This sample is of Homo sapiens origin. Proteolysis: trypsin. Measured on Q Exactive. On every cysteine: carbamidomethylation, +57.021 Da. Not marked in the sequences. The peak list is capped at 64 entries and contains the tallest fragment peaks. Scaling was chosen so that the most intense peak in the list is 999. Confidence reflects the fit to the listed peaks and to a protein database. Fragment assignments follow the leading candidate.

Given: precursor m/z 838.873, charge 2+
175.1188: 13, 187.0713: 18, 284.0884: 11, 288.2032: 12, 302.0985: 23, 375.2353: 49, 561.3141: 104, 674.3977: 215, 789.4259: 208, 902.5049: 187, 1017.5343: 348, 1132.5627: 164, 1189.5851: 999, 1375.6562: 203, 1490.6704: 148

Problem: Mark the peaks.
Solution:
175.1188 → y(1) +R
375.2353 → y(3) +TV
561.3141 → y(4) +W
674.3977 → y(5) +L
789.4259 → y(6) +D
902.5049 → y(7) +L
1017.5343 → y(8) +D
1132.5627 → y(9) +D
1189.5851 → y(10) +G
1375.6562 → y(12) +GE
1490.6704 → y(13) +D
187.0713 → b(2) +GE
302.0985 → b(3) +D
284.0884 → b(3)-H2O

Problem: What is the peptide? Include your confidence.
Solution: GEDGEGDDLDLWTVR
Estimated probability: 99%

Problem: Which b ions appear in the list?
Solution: b2 and b3.

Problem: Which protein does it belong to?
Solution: Stromal cell-derived factor 2-like protein 1 (SDF2L1, Q9HCN8), residues 134 to 148.